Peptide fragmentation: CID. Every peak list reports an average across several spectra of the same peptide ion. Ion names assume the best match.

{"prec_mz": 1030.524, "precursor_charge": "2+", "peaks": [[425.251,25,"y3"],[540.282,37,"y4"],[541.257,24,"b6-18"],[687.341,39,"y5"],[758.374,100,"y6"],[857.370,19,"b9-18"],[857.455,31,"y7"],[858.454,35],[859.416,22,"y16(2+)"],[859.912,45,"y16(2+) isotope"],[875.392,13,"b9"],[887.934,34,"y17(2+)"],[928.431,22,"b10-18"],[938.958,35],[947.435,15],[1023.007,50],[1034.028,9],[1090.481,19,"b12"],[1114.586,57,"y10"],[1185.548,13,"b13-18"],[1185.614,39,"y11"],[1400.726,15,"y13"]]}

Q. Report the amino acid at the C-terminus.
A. Arginine, symbol R.

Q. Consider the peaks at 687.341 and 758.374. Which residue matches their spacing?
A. A gap of 71.033 fits alanine (A), residue mass 71.037.

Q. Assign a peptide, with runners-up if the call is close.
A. SVVGSETSQAGSLVAFDHLR 99%

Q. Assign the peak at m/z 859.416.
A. m/z 859.416 is assigned as y16(2+), that is, the last 16 residues (SETSQAGSLVAFDHLR), charge 2+.

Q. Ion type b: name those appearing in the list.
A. b9 and b12.